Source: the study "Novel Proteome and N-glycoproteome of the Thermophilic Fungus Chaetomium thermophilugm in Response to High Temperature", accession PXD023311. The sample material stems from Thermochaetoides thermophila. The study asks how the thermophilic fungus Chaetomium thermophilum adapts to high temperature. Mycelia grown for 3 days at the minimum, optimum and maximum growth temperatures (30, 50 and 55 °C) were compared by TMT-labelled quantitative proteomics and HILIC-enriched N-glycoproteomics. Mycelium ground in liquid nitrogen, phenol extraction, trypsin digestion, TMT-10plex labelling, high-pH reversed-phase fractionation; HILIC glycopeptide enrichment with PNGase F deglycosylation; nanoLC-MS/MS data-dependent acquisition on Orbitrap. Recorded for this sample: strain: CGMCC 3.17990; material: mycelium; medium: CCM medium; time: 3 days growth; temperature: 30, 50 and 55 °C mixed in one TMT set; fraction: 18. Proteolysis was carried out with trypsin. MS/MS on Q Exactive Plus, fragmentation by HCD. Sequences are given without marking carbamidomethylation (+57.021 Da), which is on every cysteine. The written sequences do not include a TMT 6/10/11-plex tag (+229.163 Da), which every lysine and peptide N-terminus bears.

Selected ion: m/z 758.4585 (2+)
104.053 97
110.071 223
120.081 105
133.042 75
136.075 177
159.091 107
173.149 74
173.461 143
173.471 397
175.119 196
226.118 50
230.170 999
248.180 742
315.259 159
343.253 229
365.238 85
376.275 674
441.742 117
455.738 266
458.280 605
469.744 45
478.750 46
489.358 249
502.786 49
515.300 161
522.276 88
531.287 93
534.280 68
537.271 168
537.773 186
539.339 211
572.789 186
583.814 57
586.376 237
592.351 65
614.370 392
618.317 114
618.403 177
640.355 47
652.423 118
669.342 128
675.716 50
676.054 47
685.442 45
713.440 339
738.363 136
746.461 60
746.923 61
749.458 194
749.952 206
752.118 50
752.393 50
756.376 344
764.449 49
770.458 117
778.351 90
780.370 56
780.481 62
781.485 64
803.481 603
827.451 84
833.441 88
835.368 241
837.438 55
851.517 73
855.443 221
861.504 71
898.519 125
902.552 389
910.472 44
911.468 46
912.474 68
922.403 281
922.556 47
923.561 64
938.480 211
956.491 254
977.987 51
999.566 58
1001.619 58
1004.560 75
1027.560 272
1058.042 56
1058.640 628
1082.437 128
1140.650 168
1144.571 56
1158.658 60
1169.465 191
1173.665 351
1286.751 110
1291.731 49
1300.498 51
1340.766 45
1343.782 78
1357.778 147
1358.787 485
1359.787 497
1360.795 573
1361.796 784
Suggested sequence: IN(+0.98)GVVGQELK
P(correct): 99%
Also possible: -
Molecular formula: C62[13C]8H120N14[15N]2O20 | Mass error: -3.3 ppm | Backbone bonds with an ion: 9 of 9 | Protein: Large ribosomal subunit protein uL14m (CTHT_0021740, G0S3M0) | Residues: 106-115 | Order taken from the database: none
Annotated peaks: tag ion = 230.170 | y1 = 376.275 | y8 = 1058.640 | b2 = 458.280 | y5 = 803.481 | b4 = 614.370 | y6 = 902.552 | y9 = 1173.665 | b5 = 713.440 | b8 = 1027.560 | y2 = 489.358 | a4 = 586.376 | b1 = 343.253 | precursor-NH3++ = 749.952 | precursor-H2O++ = 749.458 | y3 = 618.403 | b9 = 1140.650 | b3 = 515.300 | a1 = 315.259 | b7 = 898.519 | b6 = 770.458 | y4 = 746.461 | y7 = 1001.619 | a8 = 999.566 | a5 = 685.442